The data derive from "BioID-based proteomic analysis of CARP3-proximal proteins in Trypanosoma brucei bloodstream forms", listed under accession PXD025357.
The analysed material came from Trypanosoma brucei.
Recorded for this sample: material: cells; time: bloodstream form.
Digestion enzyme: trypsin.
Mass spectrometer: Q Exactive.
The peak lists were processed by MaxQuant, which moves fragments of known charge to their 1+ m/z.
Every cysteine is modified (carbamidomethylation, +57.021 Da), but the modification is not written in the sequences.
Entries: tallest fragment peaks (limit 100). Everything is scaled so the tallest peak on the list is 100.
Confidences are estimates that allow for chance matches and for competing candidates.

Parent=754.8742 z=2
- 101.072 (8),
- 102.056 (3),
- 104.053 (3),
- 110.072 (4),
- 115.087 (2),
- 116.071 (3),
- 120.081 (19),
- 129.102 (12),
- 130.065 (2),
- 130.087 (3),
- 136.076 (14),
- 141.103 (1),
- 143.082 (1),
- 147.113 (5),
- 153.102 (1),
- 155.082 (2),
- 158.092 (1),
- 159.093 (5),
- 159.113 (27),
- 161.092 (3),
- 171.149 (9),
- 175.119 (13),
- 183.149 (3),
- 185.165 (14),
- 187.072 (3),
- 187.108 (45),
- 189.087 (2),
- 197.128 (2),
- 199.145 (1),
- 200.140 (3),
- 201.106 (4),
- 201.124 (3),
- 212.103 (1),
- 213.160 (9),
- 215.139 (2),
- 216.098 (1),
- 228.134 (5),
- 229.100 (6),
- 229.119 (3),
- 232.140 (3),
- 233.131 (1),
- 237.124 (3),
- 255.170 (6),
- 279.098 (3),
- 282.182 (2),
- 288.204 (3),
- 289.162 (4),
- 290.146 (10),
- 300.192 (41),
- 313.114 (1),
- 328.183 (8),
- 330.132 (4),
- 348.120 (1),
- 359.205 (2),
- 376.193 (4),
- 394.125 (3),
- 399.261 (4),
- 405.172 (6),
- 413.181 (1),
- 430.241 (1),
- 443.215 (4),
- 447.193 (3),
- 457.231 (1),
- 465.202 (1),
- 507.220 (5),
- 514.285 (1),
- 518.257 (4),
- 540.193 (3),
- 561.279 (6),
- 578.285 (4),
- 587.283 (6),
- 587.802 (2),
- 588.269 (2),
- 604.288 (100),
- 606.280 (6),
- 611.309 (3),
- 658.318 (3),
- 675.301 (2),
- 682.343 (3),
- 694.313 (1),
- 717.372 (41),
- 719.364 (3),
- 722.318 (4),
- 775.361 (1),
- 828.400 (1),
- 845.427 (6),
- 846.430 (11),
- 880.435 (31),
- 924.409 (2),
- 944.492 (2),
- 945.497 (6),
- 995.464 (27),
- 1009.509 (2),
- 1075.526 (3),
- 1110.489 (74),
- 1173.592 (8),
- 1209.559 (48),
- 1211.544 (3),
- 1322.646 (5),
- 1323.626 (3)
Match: SVIVDDYLPMSGGR (0.99)
Mods: none | Monoisotopic mass: 1507.7341 Da | Error: -0.2 ppm | Species: Trypanosoma brucei | Observed mass: 1507.734 Da | Order taken from the database: S1-V2, P9-M10
Annotation:
mz,ion
104.053,immonium M
136.076,immonium Y
158.092,y1-NH3
159.113,a2
175.119,y1
185.165,internal VI-CO
187.108,b2
201.106,internal PM-CO
213.160,internal VI
229.100,internal PM
232.140,y2
279.098,internal DY
282.182,b3-H2O
289.162,y3
300.192,b3
330.132,internal VDD
376.193,y4
394.125,internal DDY
399.261,b4
443.215,internal IVDD
514.285,b5
604.288,y6
611.309,b6-H2O
717.372,y7
880.435,y8
995.464,y9
1110.489,y10
1209.559,y11
1322.646,y12